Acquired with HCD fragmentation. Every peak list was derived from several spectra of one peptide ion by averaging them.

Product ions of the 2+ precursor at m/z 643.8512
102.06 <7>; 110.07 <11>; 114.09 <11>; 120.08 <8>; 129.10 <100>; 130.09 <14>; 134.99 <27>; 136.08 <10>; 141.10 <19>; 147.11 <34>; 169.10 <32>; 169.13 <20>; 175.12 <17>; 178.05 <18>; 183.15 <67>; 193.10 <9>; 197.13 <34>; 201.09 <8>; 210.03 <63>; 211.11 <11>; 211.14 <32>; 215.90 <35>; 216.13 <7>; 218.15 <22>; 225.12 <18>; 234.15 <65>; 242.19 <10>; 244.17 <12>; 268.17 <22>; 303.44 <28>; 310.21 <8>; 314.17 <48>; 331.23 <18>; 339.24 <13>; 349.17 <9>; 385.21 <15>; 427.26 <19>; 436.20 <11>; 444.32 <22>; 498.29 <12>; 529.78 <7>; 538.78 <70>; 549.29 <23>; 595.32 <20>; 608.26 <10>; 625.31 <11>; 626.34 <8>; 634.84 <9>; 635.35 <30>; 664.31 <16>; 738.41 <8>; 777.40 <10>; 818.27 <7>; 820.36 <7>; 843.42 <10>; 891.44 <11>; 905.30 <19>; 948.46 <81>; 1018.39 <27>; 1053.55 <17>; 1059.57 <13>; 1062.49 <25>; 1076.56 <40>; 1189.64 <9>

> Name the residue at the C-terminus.
K, that is, lysine.

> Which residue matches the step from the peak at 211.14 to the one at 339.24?
Taking the difference yields 128.10, in agreement with lysine (K), residue mass 128.09.

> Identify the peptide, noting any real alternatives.
* PLKGNIDLSDSK [0.99]

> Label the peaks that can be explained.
{"129.10": "y1-H2O", "130.09": "y1-NH3", "147.11": "y1", "183.15": "a2", "211.14": "b2", "216.13": "y2-H2O", "234.15": "y2", "242.19": "int LK", "339.24": "b3", "349.17": "y3", "436.20": "y4", "529.78": "y10-H2O²⁺", "538.78": "y10²⁺", "549.29": "y5", "595.32": "y11²⁺", "634.84": "parent-H2O²⁺", "664.31": "y6", "738.41": "b7", "777.40": "y7", "891.44": "y8", "948.46": "y9", "1053.55": "b10", "1076.56": "y10", "1189.64": "y11"}

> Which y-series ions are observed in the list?
y1, y2, y3, y4, y5, y6, y7, y8, y9, y10 and y11.

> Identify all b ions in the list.
b2, b3, b7 and b10.

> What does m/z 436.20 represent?
The signal at m/z 436.20 corresponds to y4, namely the last 4 residues (SDSK), charge 1+.